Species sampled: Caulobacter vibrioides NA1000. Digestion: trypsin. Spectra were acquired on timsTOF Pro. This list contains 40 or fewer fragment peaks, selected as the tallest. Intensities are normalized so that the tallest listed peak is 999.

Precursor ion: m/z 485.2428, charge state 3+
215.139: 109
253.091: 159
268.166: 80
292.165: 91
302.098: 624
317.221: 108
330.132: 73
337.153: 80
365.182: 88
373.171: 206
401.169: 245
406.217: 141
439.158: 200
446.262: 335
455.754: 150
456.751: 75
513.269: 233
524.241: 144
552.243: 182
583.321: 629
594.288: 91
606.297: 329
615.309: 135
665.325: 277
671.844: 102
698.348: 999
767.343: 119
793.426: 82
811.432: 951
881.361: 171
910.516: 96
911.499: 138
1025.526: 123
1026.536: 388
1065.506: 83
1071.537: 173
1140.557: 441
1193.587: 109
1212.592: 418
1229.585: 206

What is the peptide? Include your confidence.
EIADDVIDHEGLK (high, 99%)

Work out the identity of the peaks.
317.221 y3 | 446.262 y4 | 583.321 y5 | 292.165 y5^2 | 698.348 y6 | 811.432 y7 | 406.217 y7^2 | 455.754 y8^2 | 1025.526 y9 | 513.269 y9^2 | 1140.557 y10 | 606.297 y11^2 | 793.426 y7-H2O | 1193.587 y11-H2O | 215.139 a2 | 302.098 int. ADD | 330.132 int. DDV | 401.169 int. ADDV | 439.158 int. DHEG

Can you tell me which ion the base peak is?
Peak at m/z 698.348, assigned y6: the last 6 residues (DHEGLK), charge 1+.

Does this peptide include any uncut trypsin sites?
No site was missed.

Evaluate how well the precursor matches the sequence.
The mass error is -2.1 ppm, as the calculated m/z is 485.2438.